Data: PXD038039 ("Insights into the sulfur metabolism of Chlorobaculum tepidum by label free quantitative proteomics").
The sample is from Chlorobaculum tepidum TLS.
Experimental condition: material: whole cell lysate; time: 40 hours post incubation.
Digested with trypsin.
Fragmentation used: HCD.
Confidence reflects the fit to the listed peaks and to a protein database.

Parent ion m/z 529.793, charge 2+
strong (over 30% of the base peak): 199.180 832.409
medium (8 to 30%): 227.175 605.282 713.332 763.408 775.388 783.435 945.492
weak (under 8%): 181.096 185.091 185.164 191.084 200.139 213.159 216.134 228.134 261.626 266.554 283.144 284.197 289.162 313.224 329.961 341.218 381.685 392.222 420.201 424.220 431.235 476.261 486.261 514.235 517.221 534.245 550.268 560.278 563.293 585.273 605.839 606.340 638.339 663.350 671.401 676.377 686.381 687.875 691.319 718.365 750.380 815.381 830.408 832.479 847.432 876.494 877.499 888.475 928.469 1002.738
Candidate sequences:
- ILGGIANMNR (prob. 0.99)
PTMs: none | Elemental formula: C44H79N15O13S | Monoisotopic mass: 1057.5702 Da | Explained intensity: 59% | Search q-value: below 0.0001 | From protein: Small ribosomal subunit protein uS2 (rpsB, Q8KBK6) | Location: 148-157 | Precursor neutral mass: 1057.571 Da | Residues the ladder does not order: N9-R10
Assigned peaks: a2 = 199.180 | b2 = 227.175 | int(LGG) = 228.134 | b3 = 284.197 | y2 = 289.162 | a4 = 313.224 | b4 = 341.218 | y3 = 420.201 | y4-NH3 = 517.221 | y4 = 534.245 | y5 = 605.282 | y6 = 718.365 | y7 = 775.388 | y8-NH3 = 815.381 | y8 = 832.409 | y9-NH3 = 928.469 | y9 = 945.492
Looks chimeric with: QRNDAQISLSPGFR, charge 3, m/z 530.28; its peaks: y4 = 476.261 | b4 = 514.235 | y5 = 563.293 | b5 = 585.273 | y6 = 676.377 | b6 = 713.332 | y7 = 763.408 | y8 = 876.494